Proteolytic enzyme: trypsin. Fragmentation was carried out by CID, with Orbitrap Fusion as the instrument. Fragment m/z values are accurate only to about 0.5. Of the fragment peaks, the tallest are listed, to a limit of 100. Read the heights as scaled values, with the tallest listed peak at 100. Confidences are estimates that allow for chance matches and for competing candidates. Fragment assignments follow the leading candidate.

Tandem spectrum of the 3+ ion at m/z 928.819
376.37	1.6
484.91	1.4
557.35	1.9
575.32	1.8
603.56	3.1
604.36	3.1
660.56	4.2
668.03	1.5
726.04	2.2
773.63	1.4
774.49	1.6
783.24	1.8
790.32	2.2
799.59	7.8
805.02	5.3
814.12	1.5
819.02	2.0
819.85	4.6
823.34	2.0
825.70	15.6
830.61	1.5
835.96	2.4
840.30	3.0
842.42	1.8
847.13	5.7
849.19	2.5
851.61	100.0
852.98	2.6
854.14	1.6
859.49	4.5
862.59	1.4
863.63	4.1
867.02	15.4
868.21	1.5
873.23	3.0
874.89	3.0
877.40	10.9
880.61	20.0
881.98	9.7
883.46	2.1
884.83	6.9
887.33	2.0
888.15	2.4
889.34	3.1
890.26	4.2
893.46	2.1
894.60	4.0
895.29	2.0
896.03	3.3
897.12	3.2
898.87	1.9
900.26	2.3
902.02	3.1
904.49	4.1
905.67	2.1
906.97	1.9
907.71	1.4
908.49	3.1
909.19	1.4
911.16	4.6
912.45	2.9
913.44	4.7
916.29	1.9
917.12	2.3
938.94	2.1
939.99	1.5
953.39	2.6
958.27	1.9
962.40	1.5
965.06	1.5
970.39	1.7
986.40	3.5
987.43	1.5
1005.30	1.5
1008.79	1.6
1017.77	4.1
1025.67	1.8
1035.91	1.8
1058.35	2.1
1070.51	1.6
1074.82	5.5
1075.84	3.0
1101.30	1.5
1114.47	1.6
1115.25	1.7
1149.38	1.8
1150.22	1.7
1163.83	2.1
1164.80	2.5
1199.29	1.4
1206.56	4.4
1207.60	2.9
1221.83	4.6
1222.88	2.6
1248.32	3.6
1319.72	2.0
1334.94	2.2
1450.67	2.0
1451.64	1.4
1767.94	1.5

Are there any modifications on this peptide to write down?
Yes, record a TMT 6/10/11-plex tag on the N-terminus.

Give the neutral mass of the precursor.
The neutral mass is 2783.435 Da, from (m/z − 1.00728) × 3.

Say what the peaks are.
y8 = 880.61, y9 = 1017.77, y10 = 1074.82, y11 = 1221.83, y12 = 1334.94, y14++ = 790.32, y16++ = 900.26, b5 = 823.34, b6 = 986.40, b8 = 1206.56, b9 = 1319.72, b10 = 1450.67, b16++ = 1058.35, y8-NH3 = 863.63, b6 isotope = 987.43, y10 isotope = 1075.84, y11 isotope = 1222.88, b10 isotope = 1451.64

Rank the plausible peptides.
[+229.1629]-DYNNSYYGLMLFGHPLLVSVPR - firm, 99%